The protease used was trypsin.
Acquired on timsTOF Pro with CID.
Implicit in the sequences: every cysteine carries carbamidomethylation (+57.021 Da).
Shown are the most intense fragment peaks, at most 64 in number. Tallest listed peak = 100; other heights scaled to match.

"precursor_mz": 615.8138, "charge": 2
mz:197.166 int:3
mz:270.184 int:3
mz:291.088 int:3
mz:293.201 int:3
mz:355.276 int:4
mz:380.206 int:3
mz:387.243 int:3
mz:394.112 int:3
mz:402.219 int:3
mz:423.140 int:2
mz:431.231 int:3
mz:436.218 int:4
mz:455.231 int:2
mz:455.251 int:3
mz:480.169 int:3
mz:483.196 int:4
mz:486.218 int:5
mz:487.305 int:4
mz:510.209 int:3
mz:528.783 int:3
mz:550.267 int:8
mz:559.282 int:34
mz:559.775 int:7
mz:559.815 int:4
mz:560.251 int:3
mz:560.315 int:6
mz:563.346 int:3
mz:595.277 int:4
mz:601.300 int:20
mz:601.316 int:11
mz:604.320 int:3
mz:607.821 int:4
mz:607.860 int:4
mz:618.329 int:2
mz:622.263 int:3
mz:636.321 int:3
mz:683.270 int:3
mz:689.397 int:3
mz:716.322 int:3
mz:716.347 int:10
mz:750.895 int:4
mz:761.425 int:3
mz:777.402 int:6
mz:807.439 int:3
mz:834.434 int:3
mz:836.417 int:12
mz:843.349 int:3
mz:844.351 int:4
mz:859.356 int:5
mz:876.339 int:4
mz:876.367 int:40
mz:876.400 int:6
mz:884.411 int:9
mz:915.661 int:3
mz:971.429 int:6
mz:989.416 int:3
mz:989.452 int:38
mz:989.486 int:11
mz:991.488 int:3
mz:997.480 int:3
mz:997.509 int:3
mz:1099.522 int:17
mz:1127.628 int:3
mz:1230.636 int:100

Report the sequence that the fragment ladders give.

For the precursor at m/z 615.8138 in charge state 2+, the neutral mass is 1229.613 Da.

y ladder, starting at 19.018 for water plus a proton, read from the C-terminus:
y 601.300: +582.282 = residues left unassigned
y 716.322: +115.022 = D
y 876.367: +160.045 = C(+57.02)
y 989.452: +113.085 = L/I
MH+ exceeds the last y ion by 241.17, corresponding to tentatively K + L/I, order unknown

b series | from N-terminus | start H+ (1.007):
b 355.276: +354.269 = residues left unassigned
b 777.402: +422.126 = residues left unassigned
b 834.434: +57.032 = G
b 997.480: +163.046 = Y
Gap between the last b ion and the whole peptide (MH+, less water): 215.13 = tentatively K + S, order unknown

Across the two ladders, b 777.402 to the complement of y 601.300: 147.07 = F

Combined: [241.17]LCDFGY[215.13]. These steps give only the mass of each gap. L is written for L/I.

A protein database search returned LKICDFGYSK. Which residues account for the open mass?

LK accounts for the 241.17 gap (calc. 241.179).
SK accounts for the 215.13 gap (calc. 215.127).
Calculated mass 1229.611 Da; observed 1229.613 Da.

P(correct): 99%
Ion assignments:
  355.276 b3
  380.206 b6-H2O^2
  402.219 internal KIC
  423.140 internal CDF
  436.218 y4-H2O
  483.196 internal DFGY
  486.218 y8-H2O^2
  550.267 y9-H2O^2
  559.282 y9^2
  601.300 y5
  716.322 y6
  777.402 b6
  834.434 b7
  859.356 y7-NH3
  876.367 y7
  971.429 y8-H2O
  989.452 y8
  997.480 b8
  1099.522 y9-H2O
  1230.636 parent